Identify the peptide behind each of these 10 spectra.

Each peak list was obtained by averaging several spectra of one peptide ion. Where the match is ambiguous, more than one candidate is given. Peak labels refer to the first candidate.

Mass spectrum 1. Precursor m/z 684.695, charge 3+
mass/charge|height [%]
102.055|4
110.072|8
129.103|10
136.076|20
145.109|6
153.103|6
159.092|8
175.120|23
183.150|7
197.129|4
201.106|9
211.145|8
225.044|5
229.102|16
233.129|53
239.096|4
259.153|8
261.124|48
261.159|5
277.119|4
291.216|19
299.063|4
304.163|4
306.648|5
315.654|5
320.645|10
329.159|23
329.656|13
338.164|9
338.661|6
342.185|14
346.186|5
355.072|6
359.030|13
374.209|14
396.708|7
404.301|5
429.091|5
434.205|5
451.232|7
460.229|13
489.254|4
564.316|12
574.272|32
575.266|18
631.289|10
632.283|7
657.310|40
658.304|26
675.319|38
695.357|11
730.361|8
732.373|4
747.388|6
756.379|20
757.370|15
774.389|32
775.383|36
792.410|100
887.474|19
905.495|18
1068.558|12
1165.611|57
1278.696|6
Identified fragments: {"y1": 175.12, "y2": 304.16, "y3": 451.23, "y4": 564.32, "y5": 695.36, "y6": 792.41, "y6^2+": 396.71, "y7": 905.50, "y8": 1068.56, "y9": 1165.61, "y10": 1278.70, "b1": 259.15, "b2": 346.19, "b3": 460.23, "b4": 574.27, "b5": 675.32, "b6": 774.39, "b7": 887.47, "y3-NH3": 434.21, "y6-NH3": 775.38, "b2-NH3": 329.16, "b5-H2O": 657.31, "b6-H2O": 756.38, "internal-LP-CO": 183.15, "internal-PM-CO": 201.11, "internal-LP": 211.15, "internal-PM": 229.10, "internal-PY-CO": 233.13, "internal-PY": 261.12, "internal-LF": 261.16, "internal-FE": 277.12, "internal-LPM": 342.19, "internal-LPY": 374.21, "internal-PMLF": 489.25, "E immonium": 102.06, "Y immonium": 136.08, "cleaved tag": 145.11, "b4 isotope": 575.27, "b5-H2O isotope": 658.30, "b6-H2O isotope": 757.37}
Interpretation: (+144.10)-NSNNTVLPYLPMLFER, 99%
Elemental formula: C90[13C]3H146N23[15N]O26S; Calculated monoisotopic mass: 2051.0632 Da; Backbone bonds with an ion: 15 of 15; Residues whose order the peaks leave open: none

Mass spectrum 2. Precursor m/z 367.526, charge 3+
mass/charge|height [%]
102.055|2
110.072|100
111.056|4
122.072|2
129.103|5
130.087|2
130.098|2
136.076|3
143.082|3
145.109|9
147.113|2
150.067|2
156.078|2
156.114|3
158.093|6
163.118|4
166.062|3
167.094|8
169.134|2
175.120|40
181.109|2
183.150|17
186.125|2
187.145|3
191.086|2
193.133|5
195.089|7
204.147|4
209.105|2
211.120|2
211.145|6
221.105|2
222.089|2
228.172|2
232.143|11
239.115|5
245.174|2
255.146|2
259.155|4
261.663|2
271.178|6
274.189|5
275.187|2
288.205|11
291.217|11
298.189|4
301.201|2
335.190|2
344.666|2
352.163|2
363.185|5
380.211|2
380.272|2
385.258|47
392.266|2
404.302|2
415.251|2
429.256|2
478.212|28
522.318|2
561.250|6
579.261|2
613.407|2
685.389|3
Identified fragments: {"y1": 175.12, "y2": 288.21, "y3": 385.26, "y3^2+": 193.13, "y4": 522.32, "y4^2+": 261.66, "b1": 232.14, "b2": 363.19, "b3": 478.21, "b4": 579.26, "y1-NH3": 158.09, "y2-NH3": 271.18, "b4-H2O": 561.25, "a1": 204.15, "a2": 335.19, "internal-PI-CO": 183.15, "internal-TH-CO": 211.12, "internal-PI": 211.15, "internal-TH-H2O": 221.11, "internal-TH": 239.12, "H immonium": 110.07, "cleaved tag": 145.11}
Interpretation: (+144.10)-SMDTHPIR, 99%
Elemental formula: C43[13C]3H77N14[15N]O14S; Calculated monoisotopic mass: 1099.5566 Da; Backbone bonds with an ion: 7 of 7; Residues whose order the peaks leave open: none

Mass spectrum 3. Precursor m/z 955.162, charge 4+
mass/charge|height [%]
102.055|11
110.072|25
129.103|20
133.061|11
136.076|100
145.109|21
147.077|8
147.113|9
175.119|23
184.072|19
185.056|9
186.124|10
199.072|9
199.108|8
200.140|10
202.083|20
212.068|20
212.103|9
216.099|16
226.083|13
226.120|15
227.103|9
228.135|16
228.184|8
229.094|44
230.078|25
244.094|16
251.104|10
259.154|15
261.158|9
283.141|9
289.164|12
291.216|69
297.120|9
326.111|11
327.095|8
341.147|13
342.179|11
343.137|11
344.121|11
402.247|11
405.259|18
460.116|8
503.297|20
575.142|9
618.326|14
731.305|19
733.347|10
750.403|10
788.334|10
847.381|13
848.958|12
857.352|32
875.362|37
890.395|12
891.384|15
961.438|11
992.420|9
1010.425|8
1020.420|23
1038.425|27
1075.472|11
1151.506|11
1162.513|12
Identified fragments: {"y1": 175.12, "y3": 402.25, "y4": 503.30, "y5": 618.33, "y6": 733.35, "y7": 847.38, "y8": 961.44, "y9": 1075.47, "y10": 1162.51, "b1": 259.15, "b5": 731.31, "b6": 788.33, "b7": 875.36, "b8": 1038.43, "b9": 1151.51, "b7-H2O": 857.35, "b8-H2O": 1020.42, "a8": 1010.43, "internal-NPE": 341.15, "internal-INN": 342.18, "internal-NNN": 343.14, "internal-NND": 344.12, "E immonium": 102.06, "Y immonium": 136.08, "cleaved tag": 145.11}
Interpretation: (+144.10)-NENNDGSYINSNGSYINNPENSNSNNNDDTNLR, 90%
Elemental formula: C148[13C]3H229N50[15N]O66; Calculated monoisotopic mass: 3816.6202 Da; Backbone bonds with an ion: 15 of 32; Residues whose order the peaks leave open: E2-D5, N10-N23, N31-L32

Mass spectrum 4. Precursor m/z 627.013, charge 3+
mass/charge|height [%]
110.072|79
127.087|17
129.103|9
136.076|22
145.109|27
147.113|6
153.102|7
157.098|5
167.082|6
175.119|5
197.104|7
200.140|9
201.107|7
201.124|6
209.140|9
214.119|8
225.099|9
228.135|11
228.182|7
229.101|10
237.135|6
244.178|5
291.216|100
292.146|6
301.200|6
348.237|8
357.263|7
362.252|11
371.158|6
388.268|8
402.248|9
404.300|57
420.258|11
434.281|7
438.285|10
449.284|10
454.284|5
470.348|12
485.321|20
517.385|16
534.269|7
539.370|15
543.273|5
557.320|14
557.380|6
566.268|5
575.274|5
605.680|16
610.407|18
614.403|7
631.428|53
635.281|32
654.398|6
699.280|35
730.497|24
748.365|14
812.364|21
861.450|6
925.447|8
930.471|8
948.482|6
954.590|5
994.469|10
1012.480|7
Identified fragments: {"y1": 291.22, "y2": 404.30, "y3": 517.39, "y4": 631.43, "y5": 730.50, "y6^2+": 434.28, "y7": 954.59, "b1": 292.15, "b4": 699.28, "b5": 812.36, "b6": 925.45, "b7": 1012.48, "b8^2+": 575.27, "y4-NH3": 614.40, "b4-CH4SO": 635.28, "b5-CH4SO": 748.37, "b6-CH4SO": 861.45, "b7-CH4SO": 948.48, "b7-H2O": 994.47, "b8-H2O^2+": 566.27, "precursor-CH4SO^3+": 605.68, "internal-SH-CO": 197.10, "internal-NI-CO": 200.14, "internal-LS": 201.12, "internal-HV-CO": 209.14, "internal-VN": 214.12, "internal-SH": 225.10, "internal-NI": 228.14, "internal-HV": 237.14, "H immonium": 110.07, "Y immonium": 136.08, "cleaved tag": 145.11}
Interpretation: (+144.10)-M(+15.99)YEDILSHVNILK(+144.10), 99%
Elemental formula: C79[13C]6H139N19[15N]2O24S; Calculated monoisotopic mass: 1878.0165 Da; Backbone bonds with an ion: 10 of 12; Residues whose order the peaks leave open: Y2-D4

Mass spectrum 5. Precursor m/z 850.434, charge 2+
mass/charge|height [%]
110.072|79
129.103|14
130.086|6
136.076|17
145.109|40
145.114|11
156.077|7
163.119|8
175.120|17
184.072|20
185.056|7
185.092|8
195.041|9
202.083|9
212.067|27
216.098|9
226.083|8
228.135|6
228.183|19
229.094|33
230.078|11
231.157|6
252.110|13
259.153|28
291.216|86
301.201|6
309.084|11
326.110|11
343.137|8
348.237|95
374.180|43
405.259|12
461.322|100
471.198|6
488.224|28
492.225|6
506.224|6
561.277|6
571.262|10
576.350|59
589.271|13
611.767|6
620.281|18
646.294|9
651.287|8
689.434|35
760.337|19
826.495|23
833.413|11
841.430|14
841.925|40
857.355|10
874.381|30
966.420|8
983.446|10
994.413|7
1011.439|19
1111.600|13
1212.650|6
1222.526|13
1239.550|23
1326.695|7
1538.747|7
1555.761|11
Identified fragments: {"y1": 291.22, "y2": 348.24, "y3": 461.32, "y4": 576.35, "y5": 689.43, "y6": 826.50, "y9": 1111.60, "y10": 1212.65, "y11": 1326.70, "b1": 259.15, "b2": 374.18, "b3": 488.22, "b4": 589.27, "b5": 646.29, "b6": 760.34, "b7": 874.38, "b8": 1011.44, "b8^2+": 506.22, "b10": 1239.55, "b10^2+": 620.28, "b3-NH3": 471.20, "b4-H2O": 571.26, "b7-NH3": 857.36, "b8-NH3": 994.41, "b10-NH3": 1222.53, "b10-NH3^2+": 611.77, "a1": 231.16, "a4": 561.28, "a8": 983.45, "precursor-H2O^2+": 841.43, "precursor-NH3^2+": 841.93, "internal-DN-CO": 202.08, "internal-NT": 216.10, "internal-NN": 229.09, "internal-DN": 230.08, "internal-NH": 252.11, "H immonium": 110.07, "cleaved tag": 145.11}
Interpretation: (+144.10)-NDNTGNNHLDIGK(+144.10), 99%
Elemental formula: C64[13C]6H114N22[15N]2O25; Calculated monoisotopic mass: 1698.8529 Da; Backbone bonds with an ion: 12 of 12; Residues whose order the peaks leave open: none

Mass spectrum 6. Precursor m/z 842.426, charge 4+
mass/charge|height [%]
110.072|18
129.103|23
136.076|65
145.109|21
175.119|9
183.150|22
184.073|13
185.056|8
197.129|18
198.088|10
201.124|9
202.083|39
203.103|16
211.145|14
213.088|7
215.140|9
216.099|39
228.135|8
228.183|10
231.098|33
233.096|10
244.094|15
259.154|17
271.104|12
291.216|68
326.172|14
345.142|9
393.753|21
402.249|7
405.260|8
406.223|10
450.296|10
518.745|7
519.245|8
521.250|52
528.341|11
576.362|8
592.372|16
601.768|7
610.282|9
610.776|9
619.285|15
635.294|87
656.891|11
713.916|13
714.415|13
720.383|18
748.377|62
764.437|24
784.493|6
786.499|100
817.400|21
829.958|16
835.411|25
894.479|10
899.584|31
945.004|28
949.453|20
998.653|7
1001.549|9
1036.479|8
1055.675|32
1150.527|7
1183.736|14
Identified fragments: {"y1": 291.22, "y3": 576.36, "y5": 786.50, "y5^2+": 393.75, "y6": 899.58, "y6^2+": 450.30, "y7": 998.65, "y8": 1055.68, "y8^2+": 528.34, "y9": 1183.74, "y9^2+": 592.37, "y10^2+": 656.89, "y11^2+": 713.92, "y12^2+": 764.44, "y13^2+": 829.96, "y14^2+": 894.48, "y15^2+": 945.00, "y16^2+": 1001.55, "b1": 259.15, "b2": 406.22, "b3": 521.25, "b4": 635.29, "b5": 748.38, "b6": 835.41, "b7": 949.45, "b8": 1036.48, "b9": 1150.53, "y2-H2O": 402.25, "b6-H2O": 817.40, "a5": 720.38, "internal-IP-CO": 183.15, "internal-SN-H2O": 184.07, "internal-IT-H2O": 197.13, "internal-SQ-H2O": 198.09, "internal-LS": 201.12, "internal-SN": 202.08, "internal-TE-CO": 203.10, "internal-IP": 211.15, "internal-TE-H2O": 213.09, "internal-IT": 215.14, "internal-SQ": 216.10, "internal-NL": 228.14, "internal-TE": 231.10, "internal-MT": 233.10, "internal-NE": 244.09, "internal-TNE": 345.14, "cleaved tag": 145.11, "y11^2+ isotope": 714.42}
Interpretation: (+144.10)-NFDNLSNSNSQITEMTNEQGVIPLREK(+144.10), 99%
Elemental formula: C136[13C]6H232N40[15N]2O50S; Calculated monoisotopic mass: 3365.6765 Da; Backbone bonds with an ion: 23 of 26; Residues whose order the peaks leave open: S10-Q11, P23-L24, R25-E26

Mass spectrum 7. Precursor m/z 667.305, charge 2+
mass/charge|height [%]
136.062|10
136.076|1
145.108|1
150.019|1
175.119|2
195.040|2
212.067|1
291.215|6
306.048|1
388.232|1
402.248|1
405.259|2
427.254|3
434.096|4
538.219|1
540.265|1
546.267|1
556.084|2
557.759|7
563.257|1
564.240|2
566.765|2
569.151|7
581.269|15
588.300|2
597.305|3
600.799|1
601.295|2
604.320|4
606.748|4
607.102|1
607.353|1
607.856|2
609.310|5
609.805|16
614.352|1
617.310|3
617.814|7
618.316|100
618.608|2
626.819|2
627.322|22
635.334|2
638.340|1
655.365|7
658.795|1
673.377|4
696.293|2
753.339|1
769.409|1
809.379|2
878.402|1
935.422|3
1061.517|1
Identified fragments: {"y1": 175.12, "y4": 581.27, "y5": 696.29, "y6": 809.38, "b5": 753.34, "y4-H2O": 563.26, "y4-NH3": 564.24, "y7-H3PO4": 878.40, "y8-H3PO4": 935.42, "b3-H3PO4": 427.25, "b5-H3PO4": 655.37, "b6-H3PO4": 769.41, "b8-H3PO4": 1061.52, "precursor-H3PO4^2+": 618.32, "precursor-NH3^2+": 658.80, "Y immonium": 136.08, "cleaved tag": 145.11}
Interpretation: (+144.10)-RGS(+79.97)LDNYER, 99%
Elemental formula: C49[13C]3H85N17[15N]O21P; Calculated monoisotopic mass: 1332.5945 Da; Backbone bonds with an ion: 4 of 8; Residues whose order the peaks leave open: R1-S3, N6-E8

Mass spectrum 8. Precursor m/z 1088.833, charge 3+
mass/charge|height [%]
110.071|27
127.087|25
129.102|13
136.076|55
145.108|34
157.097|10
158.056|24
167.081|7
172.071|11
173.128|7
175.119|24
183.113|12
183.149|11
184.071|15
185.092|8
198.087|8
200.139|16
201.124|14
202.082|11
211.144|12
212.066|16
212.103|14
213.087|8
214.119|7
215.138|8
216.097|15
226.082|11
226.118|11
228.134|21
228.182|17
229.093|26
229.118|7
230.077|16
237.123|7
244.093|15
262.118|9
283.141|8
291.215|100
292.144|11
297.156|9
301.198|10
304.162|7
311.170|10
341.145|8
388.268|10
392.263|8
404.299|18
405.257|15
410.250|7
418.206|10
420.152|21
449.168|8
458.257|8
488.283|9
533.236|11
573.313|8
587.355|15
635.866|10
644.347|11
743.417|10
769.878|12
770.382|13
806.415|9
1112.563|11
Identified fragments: {"y1": 175.12, "y2": 304.16, "y3": 418.21, "y6": 806.42, "y11^2+": 769.88, "b1": 292.14, "Y immonium": 136.08, "cleaved tag": 145.11, "y11^2+ isotope": 770.38}
Interpretation: (+144.10)-M(+15.99)VTYVDDFAFFDDC(+57.02)GK(+144.10)NEQFLNER, 90%
Elemental formula: C139[13C]6H210N34[15N]2O46S2; Calculated monoisotopic mass: 3263.4783 Da; Backbone bonds with an ion: 6 of 23; Residues whose order the peaks leave open: V2-D13, C14-E18, Q19-L21

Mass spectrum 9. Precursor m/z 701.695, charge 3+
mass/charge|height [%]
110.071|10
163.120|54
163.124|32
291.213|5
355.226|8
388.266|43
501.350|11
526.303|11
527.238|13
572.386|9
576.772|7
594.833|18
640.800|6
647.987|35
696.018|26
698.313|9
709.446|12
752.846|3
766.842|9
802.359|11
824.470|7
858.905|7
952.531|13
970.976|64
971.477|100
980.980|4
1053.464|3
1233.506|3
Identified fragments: {"y1": 291.21, "y2": 388.27, "y3": 501.35, "y4": 572.39, "y5": 709.45, "y5^2+": 355.23, "y6": 824.47, "y7": 952.53, "y8^2+": 526.30, "y9^2+": 594.83, "precursor-NH3^3+": 696.02, "H immonium": 110.07}
Interpretation: (+144.10)-Q(-17.03)SESEINHVQDHALPK(+144.10), 99%
Elemental formula: C85[13C]6H143N25[15N]2O30; Calculated monoisotopic mass: 2102.0636 Da; Backbone bonds with an ion: 9 of 15; Residues whose order the peaks leave open: Q1-N7

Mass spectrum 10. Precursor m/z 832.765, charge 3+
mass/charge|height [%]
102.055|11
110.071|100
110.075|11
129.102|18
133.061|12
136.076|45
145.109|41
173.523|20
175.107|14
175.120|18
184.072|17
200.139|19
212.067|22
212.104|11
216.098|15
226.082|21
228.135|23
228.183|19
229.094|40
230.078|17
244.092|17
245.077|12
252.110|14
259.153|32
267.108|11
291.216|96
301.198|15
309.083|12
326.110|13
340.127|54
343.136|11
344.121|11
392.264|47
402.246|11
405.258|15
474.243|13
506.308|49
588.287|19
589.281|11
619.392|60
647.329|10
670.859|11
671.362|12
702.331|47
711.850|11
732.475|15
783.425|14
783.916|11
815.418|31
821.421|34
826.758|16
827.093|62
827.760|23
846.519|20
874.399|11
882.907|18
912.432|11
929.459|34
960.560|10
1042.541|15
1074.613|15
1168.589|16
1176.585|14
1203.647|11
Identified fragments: {"y1": 291.22, "y2": 392.26, "y3": 506.31, "y4": 619.39, "y5": 732.48, "y6": 846.52, "y7": 960.56, "y8": 1074.61, "y9": 1203.65, "y10^2+": 670.86, "b1": 259.15, "b3": 474.24, "b4": 588.29, "b5": 702.33, "b6": 815.42, "b7": 929.46, "b8": 1042.54, "b10^2+": 647.33, "b11^2+": 711.85, "b14^2+": 882.91, "y4-H2O^2+": 301.20, "b7-NH3": 912.43, "b14-NH3^2+": 874.40, "precursor-H2O^3+": 826.76, "precursor-NH3^3+": 827.09, "internal-NI-CO": 200.14, "internal-TN": 216.10, "internal-EN-H2O": 226.08, "internal-NI": 228.14, "internal-NN": 229.09, "internal-EN": 244.09, "internal-NH": 252.11, "internal-HE": 267.11, "internal-NNN": 343.14, "E immonium": 102.06, "H immonium": 110.07, "cleaved tag": 145.11, "b4 isotope": 589.28, "y10^2+ isotope": 671.36}
Interpretation: (+144.10)-NTNNNININHENNNILNTK(+144.10), 99%
Elemental formula: C97[13C]6H170N34[15N]2O36; Calculated monoisotopic mass: 2495.2720 Da; Backbone bonds with an ion: 17 of 18; Residues whose order the peaks leave open: T2-N3

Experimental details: Organism: Plasmodium falciparum. The data were collected using HCD fragmentation.